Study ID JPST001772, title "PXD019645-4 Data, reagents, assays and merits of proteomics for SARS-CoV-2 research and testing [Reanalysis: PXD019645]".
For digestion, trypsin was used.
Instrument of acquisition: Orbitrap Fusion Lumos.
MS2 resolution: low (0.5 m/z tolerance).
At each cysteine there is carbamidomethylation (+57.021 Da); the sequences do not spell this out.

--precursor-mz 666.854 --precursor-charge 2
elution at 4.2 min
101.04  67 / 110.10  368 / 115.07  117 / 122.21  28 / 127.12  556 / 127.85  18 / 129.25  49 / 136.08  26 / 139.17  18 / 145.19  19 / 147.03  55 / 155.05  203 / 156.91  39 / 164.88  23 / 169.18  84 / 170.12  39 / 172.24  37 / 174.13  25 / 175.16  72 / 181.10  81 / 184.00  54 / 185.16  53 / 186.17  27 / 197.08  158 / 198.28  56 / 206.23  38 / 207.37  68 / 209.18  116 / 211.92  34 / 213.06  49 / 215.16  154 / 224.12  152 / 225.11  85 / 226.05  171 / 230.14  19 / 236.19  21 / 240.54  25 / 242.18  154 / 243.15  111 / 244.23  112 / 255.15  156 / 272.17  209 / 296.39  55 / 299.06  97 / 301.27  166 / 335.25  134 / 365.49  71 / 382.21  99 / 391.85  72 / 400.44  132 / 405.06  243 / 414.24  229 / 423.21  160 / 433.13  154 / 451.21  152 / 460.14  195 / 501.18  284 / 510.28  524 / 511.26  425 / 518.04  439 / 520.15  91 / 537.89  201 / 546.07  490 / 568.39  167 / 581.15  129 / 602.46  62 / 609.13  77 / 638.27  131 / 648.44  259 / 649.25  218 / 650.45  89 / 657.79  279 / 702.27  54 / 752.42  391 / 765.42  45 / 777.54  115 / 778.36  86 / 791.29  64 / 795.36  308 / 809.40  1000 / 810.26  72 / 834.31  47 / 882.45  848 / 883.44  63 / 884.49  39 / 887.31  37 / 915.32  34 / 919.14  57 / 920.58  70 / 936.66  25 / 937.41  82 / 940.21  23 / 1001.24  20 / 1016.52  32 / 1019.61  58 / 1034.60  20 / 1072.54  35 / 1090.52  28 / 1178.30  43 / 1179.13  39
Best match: ELAHSQPAVQPR, probability 99%
Modifications: none
Calculated mass: 1331.6946 Da
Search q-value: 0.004
Observed mass: 1331.693 Da
Explained peaks: y1 +R at 175.16, y2 +P at 272.17, y7 at 795.36, y8 +S at 882.45, y9 +H at 1019.61, y10 +A at 1090.52, y10²⁺ at 546.07, y11²⁺ +L at 602.46, b4 at 451.21, b8 at 834.31, y2-NH3 at 255.15, y10-H2O at 1072.54, b4-H2O at 433.13, b5-H2O at 520.15, b9-H2O at 915.32, a2 at 215.16, a4 at 423.21, y3-H2O or b7²⁺ at 382.21, y9²⁺ or a5 at 510.28, parent-H2O²⁺ at 657.79, imm. H at 110.10, y8 iso1 at 883.44